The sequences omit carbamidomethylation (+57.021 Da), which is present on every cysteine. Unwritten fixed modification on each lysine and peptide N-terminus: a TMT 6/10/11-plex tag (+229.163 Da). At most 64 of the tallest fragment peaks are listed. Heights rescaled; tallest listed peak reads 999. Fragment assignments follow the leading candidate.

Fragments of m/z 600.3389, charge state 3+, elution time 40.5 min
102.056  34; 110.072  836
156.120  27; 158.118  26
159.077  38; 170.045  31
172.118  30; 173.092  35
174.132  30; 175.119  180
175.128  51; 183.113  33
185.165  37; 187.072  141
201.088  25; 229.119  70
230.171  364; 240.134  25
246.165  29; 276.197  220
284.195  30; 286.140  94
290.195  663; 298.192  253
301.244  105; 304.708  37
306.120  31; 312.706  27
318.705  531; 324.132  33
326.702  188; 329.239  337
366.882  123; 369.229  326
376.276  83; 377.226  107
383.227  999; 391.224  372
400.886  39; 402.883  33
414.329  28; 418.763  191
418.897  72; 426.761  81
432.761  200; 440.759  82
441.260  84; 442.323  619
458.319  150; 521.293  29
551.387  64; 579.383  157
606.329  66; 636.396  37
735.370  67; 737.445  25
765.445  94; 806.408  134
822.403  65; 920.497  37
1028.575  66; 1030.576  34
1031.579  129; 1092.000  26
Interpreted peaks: no assignments
Best hit: unassigned
Neutral mass: 1797.995 Da

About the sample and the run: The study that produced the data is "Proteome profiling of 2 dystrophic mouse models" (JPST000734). The sample derives from Mus musculus. Conditions of this sample: strain: C57BL/6 background; material: tibialis anterior muscle; health: mixed: healthy and Duchenne muscular dystrophy models; time: 80 weeks of age; multiplexed genotypes: wild type, mdx, mdx52 (3 mice each); fraction: IEF fraction 51. Peptides were generated by digestion with trypsin. Instrument: Q Exactive (fragmentation by HCD).